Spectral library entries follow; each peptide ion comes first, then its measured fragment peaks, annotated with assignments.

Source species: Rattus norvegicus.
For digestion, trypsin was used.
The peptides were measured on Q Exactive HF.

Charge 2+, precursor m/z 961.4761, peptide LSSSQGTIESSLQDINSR
110.071,4
138.055,26
168.065,8
173.128,6 [a2]
175.071,6 [SS internal]
175.119,9 [y1]
183.113,5 [b2-H2O]
201.123,8 [b2]
204.087,15
216.098,9 [SQ internal]
230.170,6
262.151,5 [y2]
270.145,10 [b3-H2O]
323.225,8
339.166,5
357.177,7 [b4-H2O]
376.194,16 [y3]
443.188,4
451.319,7
457.252,5
489.278,29 [y4]
604.305,18 [y5]
625.292,4
643.305,6 [b7-H2O]
732.363,20 [y6]
756.382,4 [b8-H2O]
845.447,17 [y7]
932.479,32 [y8]
1001.502,4 [y9-H2O]
1019.511,72 [y9]
1130.543,16 [y10-H2O]
1131.529,4 [y10-NH3]
1148.554,100 [y10]
1261.639,55 [y11]
1362.686,27 [y12]
1401.697,13 [y13-H2O]
1419.708,81 [y13]
1530.741,7 [y14-NH3]
1547.768,8 [y14]
1634.799,5 [y15]
Confidence: 99%

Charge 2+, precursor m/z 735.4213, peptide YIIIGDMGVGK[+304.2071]
110.071,7
136.076,24 [Y immonium]
199.181,19 [II-CO internal]
227.175,11 [II internal]
230.170,8
249.160,72 [a2]
277.155,100 [b2]
284.197,2 [IIG internal]
286.140,12 [IGD internal]
288.138,2 [MGV internal]
304.096,4 [GDM internal]
305.215,5 [intact tag]
315.171,2
323.225,4
334.176,5
341.182,3
345.217,3
361.118,4 [GDMG internal]
388.288,3
390.239,25 [b3]
399.224,7 [IIGD internal]
428.255,2
447.261,3
451.320,17 [y1]
460.186,4
474.202,3
507.339,3
508.342,85 [y2]
573.271,3
580.244,2
607.410,20 [y3]
664.432,53 [y4]
675.371,2 [b6]
795.472,29 [y5]
910.499,15 [y6]
949.510,4 [y7-H2O]
967.521,53 [y7]
1080.605,20 [y8]
1193.689,5 [y9]
1469.901,3
Confidence: 99%